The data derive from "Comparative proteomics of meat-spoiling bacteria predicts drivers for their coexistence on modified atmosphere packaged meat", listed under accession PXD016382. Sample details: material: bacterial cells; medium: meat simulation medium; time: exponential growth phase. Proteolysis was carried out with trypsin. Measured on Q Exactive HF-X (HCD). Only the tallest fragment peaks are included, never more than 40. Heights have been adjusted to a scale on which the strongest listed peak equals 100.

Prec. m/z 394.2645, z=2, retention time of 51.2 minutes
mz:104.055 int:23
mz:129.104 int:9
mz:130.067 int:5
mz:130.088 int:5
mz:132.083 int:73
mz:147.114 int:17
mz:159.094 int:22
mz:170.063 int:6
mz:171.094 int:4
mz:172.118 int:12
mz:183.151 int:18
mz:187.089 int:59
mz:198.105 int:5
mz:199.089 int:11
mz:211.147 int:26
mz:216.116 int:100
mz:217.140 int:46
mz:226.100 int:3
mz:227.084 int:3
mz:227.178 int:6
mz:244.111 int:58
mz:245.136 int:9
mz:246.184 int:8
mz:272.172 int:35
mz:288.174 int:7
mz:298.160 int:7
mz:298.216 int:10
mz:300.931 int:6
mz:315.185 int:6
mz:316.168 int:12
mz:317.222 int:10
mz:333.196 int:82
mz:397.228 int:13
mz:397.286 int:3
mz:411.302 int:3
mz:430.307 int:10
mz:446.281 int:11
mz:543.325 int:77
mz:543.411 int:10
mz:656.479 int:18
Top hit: MLLLAVK
ID confidence: confident, 99%
Modified residues: none
Molecular formula: C37H70N8O8S
Mass error: +13.6 ppm
Matched intensity: 18%
Backbone bonds with an ion: 6 of 6
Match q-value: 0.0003
Neutral mass: 786.514 Da
Annotated peaks: {"a2": 217.140, "immonium M": 104.055, "y6": 656.479, "y1": 147.114, "y4": 430.307, "y3": 317.222, "y1-H2O": 129.104, "b2": 245.136, "y2": 246.184, "y1-NH3": 130.088}